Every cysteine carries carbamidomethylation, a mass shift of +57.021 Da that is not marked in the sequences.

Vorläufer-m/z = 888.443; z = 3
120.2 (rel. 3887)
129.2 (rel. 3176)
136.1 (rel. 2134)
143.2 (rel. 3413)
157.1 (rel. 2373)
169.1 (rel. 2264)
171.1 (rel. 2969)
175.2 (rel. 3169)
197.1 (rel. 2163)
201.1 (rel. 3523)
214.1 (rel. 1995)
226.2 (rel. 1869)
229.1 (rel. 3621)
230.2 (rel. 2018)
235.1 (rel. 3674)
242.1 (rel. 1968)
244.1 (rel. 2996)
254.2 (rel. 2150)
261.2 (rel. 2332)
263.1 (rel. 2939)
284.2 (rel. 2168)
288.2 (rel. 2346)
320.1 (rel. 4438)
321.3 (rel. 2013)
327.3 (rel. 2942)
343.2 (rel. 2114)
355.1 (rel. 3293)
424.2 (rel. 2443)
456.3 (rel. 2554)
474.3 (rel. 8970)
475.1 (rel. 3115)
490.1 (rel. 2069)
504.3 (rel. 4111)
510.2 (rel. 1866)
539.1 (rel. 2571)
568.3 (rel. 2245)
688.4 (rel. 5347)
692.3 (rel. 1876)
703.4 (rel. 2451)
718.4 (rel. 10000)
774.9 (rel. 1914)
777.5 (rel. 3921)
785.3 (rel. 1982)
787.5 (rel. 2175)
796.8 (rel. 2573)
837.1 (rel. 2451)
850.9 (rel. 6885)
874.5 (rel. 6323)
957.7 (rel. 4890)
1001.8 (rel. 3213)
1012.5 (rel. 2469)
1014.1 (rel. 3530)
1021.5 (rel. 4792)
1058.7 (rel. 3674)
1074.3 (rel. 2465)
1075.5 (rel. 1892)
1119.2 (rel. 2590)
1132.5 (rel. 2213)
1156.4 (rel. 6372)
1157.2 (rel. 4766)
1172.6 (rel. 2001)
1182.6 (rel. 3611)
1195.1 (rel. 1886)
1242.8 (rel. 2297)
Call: VGVVDQGSDSVEVQDQFSVALSELR - highly likely
Mods: none
Formula: C113H183N31O43
Calculated mass: 2662.3086 Da
Bond coverage: 10 of 24
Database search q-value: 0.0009
Source protein: Phosphoribosylformylglycinamidine synthase subunit PurL (purL, I7GEW9)
Location: 729-753
Species: Mycolicibacterium smegmatis
Order taken from the database: V1-G2, D5-E12, V13-Q16, A20-L21, S22-E23
Assigned peaks:
imm F: 120.2
a2: 129.2
b2: 157.1
y1: 175.2
y2: 288.2
a4: 327.3
b4: 355.1
y4: 504.3
y6: 688.4
y7: 787.5
y8: 874.5
y9: 1021.5
y10-NH3: 1132.5
b12: 1172.6

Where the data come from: organism=Mycolicibacterium smegmatis. Sample conditions: material: whole cells; medium: Middlebrook 7H9; time: mid-exponential phase (OD600 0.8); genotype: wild type. Cleaved with trypsin. The instrument used was Orbitrap Fusion. The fragment scans are low resolution (about ±0.5 m/z).